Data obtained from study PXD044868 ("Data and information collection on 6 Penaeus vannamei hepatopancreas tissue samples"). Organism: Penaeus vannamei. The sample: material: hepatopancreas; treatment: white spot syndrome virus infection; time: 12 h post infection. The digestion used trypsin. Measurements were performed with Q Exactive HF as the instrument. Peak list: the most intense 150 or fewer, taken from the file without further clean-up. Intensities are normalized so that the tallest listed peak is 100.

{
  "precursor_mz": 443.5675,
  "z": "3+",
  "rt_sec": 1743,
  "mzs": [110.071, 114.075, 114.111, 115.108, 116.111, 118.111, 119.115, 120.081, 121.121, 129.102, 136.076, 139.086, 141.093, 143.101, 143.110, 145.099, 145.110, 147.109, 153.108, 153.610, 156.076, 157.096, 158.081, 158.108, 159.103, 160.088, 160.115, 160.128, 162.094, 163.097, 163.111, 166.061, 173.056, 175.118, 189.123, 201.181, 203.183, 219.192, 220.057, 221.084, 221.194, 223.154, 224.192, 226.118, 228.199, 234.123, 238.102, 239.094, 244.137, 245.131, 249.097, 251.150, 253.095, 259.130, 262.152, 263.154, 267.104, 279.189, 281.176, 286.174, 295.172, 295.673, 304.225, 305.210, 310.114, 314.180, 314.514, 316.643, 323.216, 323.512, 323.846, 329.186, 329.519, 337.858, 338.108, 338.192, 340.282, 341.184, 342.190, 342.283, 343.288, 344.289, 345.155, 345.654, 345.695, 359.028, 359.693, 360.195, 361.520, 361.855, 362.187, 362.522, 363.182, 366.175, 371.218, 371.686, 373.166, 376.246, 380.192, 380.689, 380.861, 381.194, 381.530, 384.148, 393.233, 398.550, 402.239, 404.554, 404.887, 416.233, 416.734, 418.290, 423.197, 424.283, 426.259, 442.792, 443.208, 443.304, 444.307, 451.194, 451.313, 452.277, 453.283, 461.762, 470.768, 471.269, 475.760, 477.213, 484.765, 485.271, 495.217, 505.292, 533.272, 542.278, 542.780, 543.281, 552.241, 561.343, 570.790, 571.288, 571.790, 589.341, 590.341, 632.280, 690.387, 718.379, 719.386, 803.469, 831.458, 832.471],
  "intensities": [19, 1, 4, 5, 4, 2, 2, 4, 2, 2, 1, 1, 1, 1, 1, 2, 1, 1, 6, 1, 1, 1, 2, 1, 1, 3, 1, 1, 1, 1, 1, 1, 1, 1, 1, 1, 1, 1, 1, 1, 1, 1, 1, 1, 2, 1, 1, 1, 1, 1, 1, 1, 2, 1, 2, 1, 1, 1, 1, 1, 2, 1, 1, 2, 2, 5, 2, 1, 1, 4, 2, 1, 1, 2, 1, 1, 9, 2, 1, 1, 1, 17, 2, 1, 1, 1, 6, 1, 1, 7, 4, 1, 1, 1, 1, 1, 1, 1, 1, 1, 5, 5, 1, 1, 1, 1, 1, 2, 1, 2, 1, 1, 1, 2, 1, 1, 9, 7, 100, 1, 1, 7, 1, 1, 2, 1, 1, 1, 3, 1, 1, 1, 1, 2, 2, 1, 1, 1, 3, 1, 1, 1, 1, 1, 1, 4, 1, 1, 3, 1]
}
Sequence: [iTRAQ8plex]-FHEIHDGVA
How sure: very high, 98%
Not ruled out: nothing close
Modifications: an iTRAQ 8-plex tag on the N-terminus
Theoretical neutral mass: 1327.6828 Da
Bond coverage: 7 of 8
Species: Penaeus vannamei
Neutral mass: 1327.681 Da
Termini: one end was not made by the enzyme
Fragment ions:
* 110.071 = imm. H
* 114.111 = tag reporter
* 115.108 = tag reporter
* 116.111 = tag reporter
* 118.111 = tag reporter
* 119.115 = tag reporter
* 121.121 = tag reporter
* 189.123 = y2
* 295.172 = b2 2+
* 295.673 = b2 2+ isotope
* 305.210 = whole tag
* 310.114 = internal HDG
* 359.693 = b3 2+
* 360.195 = b3 2+ isotope
* 366.175 = internal IHD
* 380.192 = internal HEI
* 416.233 = b4 2+
* 416.734 = b4 2+ isotope
* 423.197 = internal IHDG
* 424.283 = a1
* 452.277 = b1
* 453.283 = b1 isotope
* 475.760 = b5-H2O 2+
* 484.765 = b5 2+
* 485.271 = b5 2+ isotope
* 495.217 = internal EIHD
* 533.272 = b6-H2O 2+
* 542.278 = b6 2+
* 542.780 = b6 2+ isotope
* 543.281 = b6 2+ 2nd isotope
* 561.343 = a2
* 570.790 = b7 2+
* 571.288 = b7 2+ isotope
* 571.790 = b7 2+ 2nd isotope
* 589.341 = b2
* 590.341 = b2 isotope
* 690.387 = a3
* 718.379 = b3
* 719.386 = b3 isotope
* 803.469 = a4
* 831.458 = b4